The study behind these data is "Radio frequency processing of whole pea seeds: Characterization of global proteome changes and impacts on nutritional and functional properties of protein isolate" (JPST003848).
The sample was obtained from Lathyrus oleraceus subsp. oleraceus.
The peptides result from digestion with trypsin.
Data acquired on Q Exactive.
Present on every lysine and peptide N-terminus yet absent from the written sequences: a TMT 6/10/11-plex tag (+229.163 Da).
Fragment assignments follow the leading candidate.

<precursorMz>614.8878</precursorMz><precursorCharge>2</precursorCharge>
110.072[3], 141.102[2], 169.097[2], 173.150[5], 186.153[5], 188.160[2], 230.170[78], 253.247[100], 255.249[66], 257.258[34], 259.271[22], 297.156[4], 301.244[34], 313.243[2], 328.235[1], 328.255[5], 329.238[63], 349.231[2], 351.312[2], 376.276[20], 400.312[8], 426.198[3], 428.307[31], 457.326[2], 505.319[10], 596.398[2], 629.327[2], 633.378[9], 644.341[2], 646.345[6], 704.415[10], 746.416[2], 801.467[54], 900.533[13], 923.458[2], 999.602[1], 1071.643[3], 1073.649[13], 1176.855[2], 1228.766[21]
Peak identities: intact tag 230.17; internal-PAQ 297.16; a1 301.24; b1 329.24; y1 376.28; a2 400.31; internal-PAQE 426.20; b2 428.31; y2 505.32; b4 596.40; y3 633.38; y4 704.42; y5 801.47; y6 900.53; precursor 1228.77
Ranking:
* VVPAQEK - confident
Calculated mass: 1227.7593 Da; Backbone bonds with an ion: 6 of 6; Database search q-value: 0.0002; Organism: Pisum sativum; Order not shown by the fragments: none